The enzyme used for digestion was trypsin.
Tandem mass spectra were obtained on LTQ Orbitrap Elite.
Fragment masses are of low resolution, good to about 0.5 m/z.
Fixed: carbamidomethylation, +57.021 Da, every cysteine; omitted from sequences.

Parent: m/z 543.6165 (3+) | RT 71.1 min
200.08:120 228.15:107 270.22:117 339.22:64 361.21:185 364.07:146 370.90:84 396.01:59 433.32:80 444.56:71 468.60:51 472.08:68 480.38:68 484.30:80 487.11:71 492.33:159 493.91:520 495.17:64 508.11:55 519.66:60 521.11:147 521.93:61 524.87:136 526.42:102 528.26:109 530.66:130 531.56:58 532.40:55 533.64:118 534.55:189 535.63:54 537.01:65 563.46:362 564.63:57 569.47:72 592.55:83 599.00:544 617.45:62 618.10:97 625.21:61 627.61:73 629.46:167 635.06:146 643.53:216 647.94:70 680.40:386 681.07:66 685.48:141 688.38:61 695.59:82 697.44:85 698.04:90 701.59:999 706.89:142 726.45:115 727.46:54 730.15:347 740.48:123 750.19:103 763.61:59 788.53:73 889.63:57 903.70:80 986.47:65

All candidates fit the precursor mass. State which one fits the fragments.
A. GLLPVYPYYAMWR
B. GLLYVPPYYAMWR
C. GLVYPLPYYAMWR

Option C: GLVYPLPYYAMWR.

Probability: 99%
Assigned peaks: 270.22 (b3) | 361.21 (y2) | 364.07 (y5²⁺) | 370.90 (b7²⁺) | 433.32 (b4) | 492.33 (y3) | 493.91 (y7²⁺) | 524.87 (b9-H2O²⁺) | 563.46 (y4) | 564.63 (y4 iso1) | 569.47 (b10²⁺) | 599.00 (y9²⁺) | 635.06 (b11²⁺) | 643.53 (b6) | 680.40 (y10²⁺) | 726.45 (y5) | 727.46 (y5 iso1) | 730.15 (y11²⁺) | 740.48 (b7) | 889.63 (y6) | 903.70 (b8) | 986.47 (y7)